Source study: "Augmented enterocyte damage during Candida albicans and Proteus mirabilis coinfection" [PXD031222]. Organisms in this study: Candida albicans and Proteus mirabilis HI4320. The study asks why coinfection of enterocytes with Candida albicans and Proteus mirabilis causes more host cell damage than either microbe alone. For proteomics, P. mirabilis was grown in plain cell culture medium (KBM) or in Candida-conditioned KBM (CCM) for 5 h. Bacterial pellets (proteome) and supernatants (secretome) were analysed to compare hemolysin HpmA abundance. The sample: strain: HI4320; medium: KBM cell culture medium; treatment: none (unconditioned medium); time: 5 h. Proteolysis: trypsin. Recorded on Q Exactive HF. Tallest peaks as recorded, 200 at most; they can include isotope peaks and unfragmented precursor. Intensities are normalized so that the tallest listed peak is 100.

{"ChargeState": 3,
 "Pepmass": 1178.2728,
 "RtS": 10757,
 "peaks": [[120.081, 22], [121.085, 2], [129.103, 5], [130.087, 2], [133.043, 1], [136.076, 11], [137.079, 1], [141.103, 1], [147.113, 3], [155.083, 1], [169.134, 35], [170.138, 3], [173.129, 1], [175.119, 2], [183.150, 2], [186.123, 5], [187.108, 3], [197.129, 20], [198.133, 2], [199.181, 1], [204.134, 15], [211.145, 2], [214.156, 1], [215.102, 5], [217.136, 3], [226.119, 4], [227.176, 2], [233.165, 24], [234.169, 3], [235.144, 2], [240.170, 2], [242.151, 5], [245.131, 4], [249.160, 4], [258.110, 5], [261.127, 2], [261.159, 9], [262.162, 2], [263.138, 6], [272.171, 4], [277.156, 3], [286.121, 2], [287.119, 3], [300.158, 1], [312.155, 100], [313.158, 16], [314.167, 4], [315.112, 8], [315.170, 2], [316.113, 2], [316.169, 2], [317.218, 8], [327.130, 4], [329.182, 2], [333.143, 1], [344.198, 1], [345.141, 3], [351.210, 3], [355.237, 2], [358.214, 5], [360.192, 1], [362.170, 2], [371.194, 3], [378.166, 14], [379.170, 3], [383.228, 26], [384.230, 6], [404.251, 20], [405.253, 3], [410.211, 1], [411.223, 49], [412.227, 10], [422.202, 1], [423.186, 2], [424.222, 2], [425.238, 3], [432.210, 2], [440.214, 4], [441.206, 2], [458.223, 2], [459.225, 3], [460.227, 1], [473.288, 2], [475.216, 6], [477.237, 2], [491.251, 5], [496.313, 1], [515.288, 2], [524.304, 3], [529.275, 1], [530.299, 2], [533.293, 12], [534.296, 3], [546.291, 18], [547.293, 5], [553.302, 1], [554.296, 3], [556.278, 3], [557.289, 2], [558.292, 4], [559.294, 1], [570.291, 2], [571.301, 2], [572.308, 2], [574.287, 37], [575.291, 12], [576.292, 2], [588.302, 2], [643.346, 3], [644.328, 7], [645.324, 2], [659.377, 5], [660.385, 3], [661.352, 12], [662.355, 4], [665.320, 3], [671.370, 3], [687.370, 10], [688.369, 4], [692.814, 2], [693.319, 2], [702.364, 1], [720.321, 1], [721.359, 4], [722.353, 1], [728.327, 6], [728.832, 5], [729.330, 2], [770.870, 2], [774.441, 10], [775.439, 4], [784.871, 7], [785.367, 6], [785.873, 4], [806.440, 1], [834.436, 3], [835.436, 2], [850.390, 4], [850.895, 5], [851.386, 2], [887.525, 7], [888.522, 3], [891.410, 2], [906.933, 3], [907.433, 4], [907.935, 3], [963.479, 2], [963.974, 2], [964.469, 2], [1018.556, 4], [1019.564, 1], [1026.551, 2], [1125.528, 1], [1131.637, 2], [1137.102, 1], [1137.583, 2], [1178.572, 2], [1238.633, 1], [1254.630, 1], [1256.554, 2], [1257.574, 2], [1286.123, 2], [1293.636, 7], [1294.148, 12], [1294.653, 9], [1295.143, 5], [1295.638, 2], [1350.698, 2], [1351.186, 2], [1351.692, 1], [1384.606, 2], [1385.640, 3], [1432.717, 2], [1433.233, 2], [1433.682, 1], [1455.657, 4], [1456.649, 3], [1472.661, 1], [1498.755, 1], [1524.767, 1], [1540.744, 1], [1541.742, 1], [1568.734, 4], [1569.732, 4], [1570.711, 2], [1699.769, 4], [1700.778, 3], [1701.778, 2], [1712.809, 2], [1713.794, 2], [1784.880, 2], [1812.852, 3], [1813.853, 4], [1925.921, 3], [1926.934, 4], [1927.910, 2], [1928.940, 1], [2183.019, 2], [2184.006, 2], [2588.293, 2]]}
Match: FIPVDVYIPGC(+57.02)PPRPEAYMQALMLLQESIGK
Certainty: 99%
Lower-ranked matches: none in contention
Mods: carbamidomethylation on C11
Calculated monoisotopic mass: 3531.7968 Da
Precursor error: -0.1 ppm
Intensity explained: 56%
Protein: NADH-quinone oxidoreductase subunit B (nuoB, B4EZC9)
Residues: 152-182
Protein's organism: Proteus mirabilis
Residues the ladder does not order: F1-I2, V4-V6, P9-A21
Annotated peaks: 120.081 [F immonium] | 121.085 [F immonium iso1] | 129.103 [y1-18] | 130.087 [y1-17] | 133.043 [C(cam) immonium] | 136.076 [Y immonium] | 137.079 [Y immonium iso1] | 147.113 [y1] | 186.123 [y2-18] | 187.108 [y2-17] | 204.134 [y2] | 233.165 [a2] | 234.169 [a2 iso1] | 261.159 [b2] | 262.162 [b2 iso1] | 312.155 [int. PVD] | 313.158 [int. PVD iso1] | 315.112 [int. PGC(+57.02)] | 316.113 [int. PGC(+57.02) iso1] | 316.169 [int. ALM] | 317.218 [y3] | 327.130 [int. QES-18] | 345.141 [int. QES] | 358.214 [b3] | 371.194 [int. LQE] | 378.166 [int. DVY] | 379.170 [int. DVY iso1] | 404.251 [y4] | 405.253 [y4 iso1] | 411.223 [int. PVDV] | 412.227 [int. PVDV iso1] | 425.238 [int. IPVD] | 458.223 [int. LQES] | 477.237 [int. VDVY] | 491.251 [int. DVYI] | 515.288 [y5-18] | 533.293 [y5] | 534.296 [y5 iso1] | 554.296 [b5-18] | 574.287 [int. PVDVY] | 575.291 [int. PVDVY iso1] | 576.292 [int. PVDVY iso2] | 643.346 [y6-18] | 644.328 [y6-17] | 661.352 [y6] | 662.355 [y6 iso1] | 665.320 [int. PGC(+57.02)PPR] | 671.370 [b6] | 687.370 [int. PVDVYI] | 688.369 [int. PVDVYI iso1] | 774.441 [y7] | 775.439 [y7 iso1] | 806.440 [a7] | 834.436 [b7] | 835.436 [b7 iso1] | 887.525 [y8] | 888.522 [y8 iso1] | 1018.556 [y9] | 1019.564 [y9 iso1] | 1026.551 [b9-18] | 1131.637 [y10] | 1293.636 [y23^2+] | 1294.148 [y23^2+ iso1] | 1294.653 [y23^2+ iso2]